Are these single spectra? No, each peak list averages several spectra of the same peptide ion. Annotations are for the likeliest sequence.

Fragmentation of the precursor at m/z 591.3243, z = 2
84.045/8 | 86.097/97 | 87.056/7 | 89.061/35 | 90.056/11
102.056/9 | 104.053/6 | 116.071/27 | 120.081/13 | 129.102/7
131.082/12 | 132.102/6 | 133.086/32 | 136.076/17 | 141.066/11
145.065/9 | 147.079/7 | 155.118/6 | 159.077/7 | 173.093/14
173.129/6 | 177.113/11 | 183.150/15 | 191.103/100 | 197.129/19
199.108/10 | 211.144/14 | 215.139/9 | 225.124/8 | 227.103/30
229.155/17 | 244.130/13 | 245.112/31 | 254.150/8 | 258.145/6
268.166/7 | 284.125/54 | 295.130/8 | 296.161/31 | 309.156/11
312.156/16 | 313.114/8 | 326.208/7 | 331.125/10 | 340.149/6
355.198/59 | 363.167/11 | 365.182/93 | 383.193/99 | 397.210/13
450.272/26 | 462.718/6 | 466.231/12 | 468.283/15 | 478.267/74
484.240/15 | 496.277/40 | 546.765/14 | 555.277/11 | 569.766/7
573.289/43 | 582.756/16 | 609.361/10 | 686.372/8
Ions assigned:
mz,ion
90.056,y1
191.103,y2
573.289,y6
686.372,y7
225.124,b2
296.161,b3
383.193,b4
496.277,b5
609.361,b6
173.093,y2-H2O
555.277,y6-H2O
365.182,b4-H2O
478.267,b5-H2O
84.045,a1
197.129,a2
268.166,a3
355.198,a4
468.283,a5
131.082,int(AS-CO)
141.066,int(AS-H2O)
159.077,int(AS)
183.150,int(IP-CO)
199.108,int(PE-CO)
211.144,int(IP)
227.103,int(PE)
258.145,int(GVT)
284.125,int(PEG)
397.210,int(IPEG)
484.240,int(PEGVT)
86.097,Imm-L/I
102.056,Imm-E
Putative IDs: {"Q(-17.03)IASLIPEGVTA": "99%"}
Mods: cyclisation to pyroglutamate on Q1
Calculated mass: 1180.6340 Da
Stretches of unproven order: Q1-I2, P7-V10

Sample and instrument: Sampled organism(s): Escherichia coli. The fragments were produced by HCD.